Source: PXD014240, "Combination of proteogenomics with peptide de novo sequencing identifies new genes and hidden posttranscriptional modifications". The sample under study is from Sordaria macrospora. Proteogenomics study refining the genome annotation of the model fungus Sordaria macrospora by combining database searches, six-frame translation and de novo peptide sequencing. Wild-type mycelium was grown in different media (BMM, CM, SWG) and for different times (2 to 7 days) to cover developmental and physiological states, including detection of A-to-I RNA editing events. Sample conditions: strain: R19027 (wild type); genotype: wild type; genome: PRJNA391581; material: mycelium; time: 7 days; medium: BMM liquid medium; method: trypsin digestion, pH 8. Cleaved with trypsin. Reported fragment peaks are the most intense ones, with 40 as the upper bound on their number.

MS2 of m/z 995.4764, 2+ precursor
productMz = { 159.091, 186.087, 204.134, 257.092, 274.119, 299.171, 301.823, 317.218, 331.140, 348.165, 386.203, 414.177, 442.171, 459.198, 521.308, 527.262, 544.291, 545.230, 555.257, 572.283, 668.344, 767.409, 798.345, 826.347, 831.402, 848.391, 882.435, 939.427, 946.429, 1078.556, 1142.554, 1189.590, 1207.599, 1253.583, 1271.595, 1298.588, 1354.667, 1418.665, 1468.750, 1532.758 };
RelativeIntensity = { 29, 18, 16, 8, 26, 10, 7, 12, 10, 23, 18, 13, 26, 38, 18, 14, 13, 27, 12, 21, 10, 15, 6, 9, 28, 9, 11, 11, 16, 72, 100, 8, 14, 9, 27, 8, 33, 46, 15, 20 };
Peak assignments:
ion	m/z
y2	204.134
y3	317.218
y5	521.308
y6	668.344
y7	831.402
y8	946.429
y10	1142.554
y11	1271.595
y12	1418.665
b2	274.119
b3	331.140
b4	459.198
b5	572.283
b7	848.391
y7-CH4SO	767.409
y8-CH4SO	882.435
y10-CH4SO	1078.556
y11-CH4SO	1207.599
y11-H2O	1253.583
y12-CH4SO	1354.667
b4-NH3	442.171
b5-NH3	555.257
a5	544.291
internal GQ	186.087
internal GQI	299.171
internal SGQI	386.203
immonium W	159.091
Leading candidate: WSGQIFEPVDYM[Oxidation]GFIGK [99%]
Molecular formula: C94H132N20O26S
Mass error: +2.0 ppm
Cleavages seen: 12 of 16
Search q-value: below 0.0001
Residues whose order the peaks leave open: W1-S2, P8-V9, G13-F14, G16-K17